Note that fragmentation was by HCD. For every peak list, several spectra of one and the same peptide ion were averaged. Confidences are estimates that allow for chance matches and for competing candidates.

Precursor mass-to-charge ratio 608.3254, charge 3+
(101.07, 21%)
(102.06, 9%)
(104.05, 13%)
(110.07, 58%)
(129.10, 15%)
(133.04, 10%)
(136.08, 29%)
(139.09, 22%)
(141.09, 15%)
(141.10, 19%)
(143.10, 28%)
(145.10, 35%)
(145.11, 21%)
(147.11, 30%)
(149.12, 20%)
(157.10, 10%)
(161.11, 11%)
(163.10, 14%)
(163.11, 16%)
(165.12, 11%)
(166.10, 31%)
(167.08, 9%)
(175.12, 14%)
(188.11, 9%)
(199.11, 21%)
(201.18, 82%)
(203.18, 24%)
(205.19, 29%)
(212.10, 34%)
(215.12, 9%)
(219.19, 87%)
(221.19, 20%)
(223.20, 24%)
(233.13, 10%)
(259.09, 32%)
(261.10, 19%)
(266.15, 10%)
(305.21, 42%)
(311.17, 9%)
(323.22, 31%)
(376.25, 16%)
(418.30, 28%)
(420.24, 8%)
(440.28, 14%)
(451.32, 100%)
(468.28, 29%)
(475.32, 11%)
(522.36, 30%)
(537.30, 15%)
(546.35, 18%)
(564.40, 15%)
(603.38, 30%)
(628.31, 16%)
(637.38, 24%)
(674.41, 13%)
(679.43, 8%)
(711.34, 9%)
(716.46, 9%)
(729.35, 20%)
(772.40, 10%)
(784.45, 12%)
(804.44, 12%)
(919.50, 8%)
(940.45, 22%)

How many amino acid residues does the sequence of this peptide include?
10 residues in total.

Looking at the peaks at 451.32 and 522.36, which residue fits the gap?
A residue mass of 71.04, that of alanine (A), matches the observed gap of 71.04.

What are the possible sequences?
1) [iTRAQ8plex]-YC[Carbamidomethyl]TPNVFDAK[iTRAQ8plex] | 99%

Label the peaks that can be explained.
ion	m/z
imm(C(cam))	133.04
imm(Y)	136.08
whole tag	305.21
internal PNV	311.17
a1	440.28
y1	451.32
b1	468.28
y2	522.36
b2	628.31
y3	637.38
b3-18	711.34
b3	729.35
y4	784.45
b5	940.45

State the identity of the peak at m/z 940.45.
m/z 940.45, ion b5, the first 5 residues (YCTPN), charge 1+.

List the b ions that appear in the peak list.
b1, b2, b3 and b5.

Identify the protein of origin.
Phosphoserine aminotransferase (serC, P23721), residues 113 to 122.